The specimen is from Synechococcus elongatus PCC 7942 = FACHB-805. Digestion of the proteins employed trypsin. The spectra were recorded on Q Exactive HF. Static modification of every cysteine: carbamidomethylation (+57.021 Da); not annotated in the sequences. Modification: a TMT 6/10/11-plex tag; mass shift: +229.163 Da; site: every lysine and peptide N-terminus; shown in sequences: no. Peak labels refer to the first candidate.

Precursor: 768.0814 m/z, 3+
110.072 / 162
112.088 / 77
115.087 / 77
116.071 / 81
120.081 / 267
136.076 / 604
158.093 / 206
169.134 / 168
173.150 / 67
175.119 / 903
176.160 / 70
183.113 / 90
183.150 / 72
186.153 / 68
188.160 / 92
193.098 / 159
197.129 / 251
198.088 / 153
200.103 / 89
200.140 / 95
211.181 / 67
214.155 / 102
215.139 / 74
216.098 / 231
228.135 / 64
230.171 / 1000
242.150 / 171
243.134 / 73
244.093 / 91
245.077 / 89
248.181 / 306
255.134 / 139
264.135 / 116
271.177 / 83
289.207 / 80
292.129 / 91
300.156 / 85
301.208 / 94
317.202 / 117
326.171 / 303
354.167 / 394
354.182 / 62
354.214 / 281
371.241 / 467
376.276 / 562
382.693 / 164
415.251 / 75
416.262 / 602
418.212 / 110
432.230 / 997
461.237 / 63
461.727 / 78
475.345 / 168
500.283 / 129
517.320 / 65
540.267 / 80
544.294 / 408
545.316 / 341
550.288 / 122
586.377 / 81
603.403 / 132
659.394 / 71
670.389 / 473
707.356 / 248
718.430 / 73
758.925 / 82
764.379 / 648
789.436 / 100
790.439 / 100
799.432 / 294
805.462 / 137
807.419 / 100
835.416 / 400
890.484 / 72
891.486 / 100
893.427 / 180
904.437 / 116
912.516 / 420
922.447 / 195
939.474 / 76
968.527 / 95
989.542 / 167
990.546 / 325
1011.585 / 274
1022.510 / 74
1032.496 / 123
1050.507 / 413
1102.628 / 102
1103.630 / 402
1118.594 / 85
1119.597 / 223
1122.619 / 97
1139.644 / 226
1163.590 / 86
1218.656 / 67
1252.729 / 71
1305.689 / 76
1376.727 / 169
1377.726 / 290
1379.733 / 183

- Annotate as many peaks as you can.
  175.119 = y1, 371.241 = y3, 500.283 = y4, 670.389 = y6, 799.432 = y7, 912.516 = y8, 1011.585 = y9, 1139.644 = y10, 1252.729 = y11, 301.208 = b1, 415.251 = b2, 544.294 = b3, 707.356 = b4, 764.379 = b5, 835.416 = b6, 922.447 = b7, 1050.507 = b8, 1163.590 = b9, 158.093 = y1-NH3, 354.214 = y3-NH3, 1122.619 = y10-NH3, 789.436 = y15-H2O^2+, 904.437 = b7-H2O, 1032.496 = b8-H2O, 807.419 = a6, 1022.510 = a8, 198.088 = internal-GAS-H2O, 216.098 = internal-GAS, 292.129 = internal-YGA, 300.156 = internal-LEG, 326.171 = internal-EPV, 112.088 = imm(R-NH3), 136.076 = imm(Y), 230.171 = cleaved tag

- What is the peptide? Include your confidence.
  * ANEYGASQIQVLEGLEPVR (very high)
Likely also present: SDLPFTLDQLR [z=2] - 416.262 = y3, 432.230 = b2, 545.316 = b3, 890.484 = b6, 989.542 = y8, 1102.628 = y9, 1118.594 = b8